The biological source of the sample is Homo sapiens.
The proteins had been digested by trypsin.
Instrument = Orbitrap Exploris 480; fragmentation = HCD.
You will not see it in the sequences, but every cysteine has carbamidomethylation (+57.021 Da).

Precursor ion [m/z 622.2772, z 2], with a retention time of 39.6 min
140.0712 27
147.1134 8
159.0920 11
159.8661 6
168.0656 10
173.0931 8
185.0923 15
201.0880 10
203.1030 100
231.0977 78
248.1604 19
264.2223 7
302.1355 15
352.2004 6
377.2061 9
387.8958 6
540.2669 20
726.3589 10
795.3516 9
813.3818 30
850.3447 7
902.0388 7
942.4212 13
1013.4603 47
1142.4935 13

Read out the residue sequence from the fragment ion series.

From precursor m/z 622.2772 and charge 2+, the neutral mass comes to 1242.540 Da.

y series, C-terminal residue first, counted from water plus a proton (19.018):
y1 147.1134: +128.0956 = K
y2 248.1604: +101.0470 = T
y3 377.2061: +129.0457 = perhaps E
y4 540.2669: +163.0608 = Y
y6 813.3818: +273.1149 = tentatively C(+57.02) + L/I, or S + W, order unknown
y7 942.4212: +129.0394 = E
y8 1013.4603: +71.0391 = A
y9 1142.4935: +129.0332 = E
From the last y ion to the whole peptide (MH+): 101.05 = T

b series, reading in from the N-terminus, initial value a proton (1.007):
b2 231.0977: +230.0904 = tentatively E + T, or M + V, order unknown
b3 302.1355: +71.0378 = A

These steps get as far as TEAE[gap 273.1149]Y[gap 129.0457]TK, leaving the gaps open.

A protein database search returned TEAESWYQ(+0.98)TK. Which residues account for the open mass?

273.1149 = SW (calculated 273.111)
129.0457 = Q(+0.98) (calculated 129.043)
Whole peptide: calculated 1242.540 Da, measured 1242.540.

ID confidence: almost certain, 99%
Fragment matches: 203.1030 -> a2, 231.0977 -> b2, 1013.4603 -> y8, 813.3818 -> y6, 540.2669 -> y4, 248.1604 -> y2, 302.1355 -> b3, 1142.4935 -> y9, 942.4212 -> y7, 159.0920 -> imm(W), 201.0880 -> int. EA, 377.2061 -> y3, 173.0931 -> int. EA-CO, 147.1134 -> y1